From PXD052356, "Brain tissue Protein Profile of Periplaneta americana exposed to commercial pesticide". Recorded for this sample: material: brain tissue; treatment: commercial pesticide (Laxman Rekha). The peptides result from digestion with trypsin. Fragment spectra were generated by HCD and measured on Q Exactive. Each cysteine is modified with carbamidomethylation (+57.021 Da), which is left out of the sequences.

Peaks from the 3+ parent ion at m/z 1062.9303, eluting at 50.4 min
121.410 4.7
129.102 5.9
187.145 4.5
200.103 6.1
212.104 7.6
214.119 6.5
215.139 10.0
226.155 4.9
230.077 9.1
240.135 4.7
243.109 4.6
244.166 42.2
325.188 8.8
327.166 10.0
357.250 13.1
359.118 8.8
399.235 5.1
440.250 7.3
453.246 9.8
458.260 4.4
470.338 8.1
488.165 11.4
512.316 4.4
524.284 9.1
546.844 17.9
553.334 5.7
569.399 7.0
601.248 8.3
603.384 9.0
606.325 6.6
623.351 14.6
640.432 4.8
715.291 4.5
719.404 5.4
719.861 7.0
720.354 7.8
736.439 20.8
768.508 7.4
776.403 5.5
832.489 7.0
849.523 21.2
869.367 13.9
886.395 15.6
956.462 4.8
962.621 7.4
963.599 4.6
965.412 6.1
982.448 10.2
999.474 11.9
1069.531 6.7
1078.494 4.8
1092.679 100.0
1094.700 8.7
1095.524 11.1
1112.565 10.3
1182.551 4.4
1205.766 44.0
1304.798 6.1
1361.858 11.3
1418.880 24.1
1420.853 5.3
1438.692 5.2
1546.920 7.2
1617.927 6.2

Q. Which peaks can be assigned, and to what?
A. 244.17 y2 +PK, 357.25 y3 +L, 470.34 y4 +L, 569.40 y5 +V, 640.43 y6 +A, 768.51 y7 +Q, 1092.68 y10 +PNI, 546.84 y10²⁺, 1205.77 y11 +L, 603.38 y11²⁺, 1361.86 y13 +GV, 1418.88 y14 +G, 1546.92 y15 +Q, 230.08 b2 +ND, 359.12 b3 +E, 488.17 b4 +E, 601.25 b5 +L, 715.29 b6 +N, 886.40 b7 +K[+43.0058], 999.47 b8 +L, 1112.57 b9 +L, 129.10 y1-H2O, 226.16 y2-H2O, 869.37 b7-NH3, 982.45 b8-NH3, 1095.52 b9-NH3, 1182.55 b10-NH3, 719.86 b13-H2O²⁺, 720.35 b13-NH3²⁺, 776.40 b14-H2O²⁺, 187.15 internal-TI-CO, 200.10 internal-AQ, 212.10 internal-PN, 214.12 internal-GGV, 215.14 internal-TI, 243.11 internal-QGG, 325.19 internal-LPN, 399.24 internal-LNK[+43.0058], 453.25 internal-PNIQ, 524.28 internal-PNIQA, 623.35 internal-PNIQAV

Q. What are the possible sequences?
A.
1. NDEELNK[+43.0058]LLSGVTIAQGGVLPNIQAVLLPK (confidence 90%)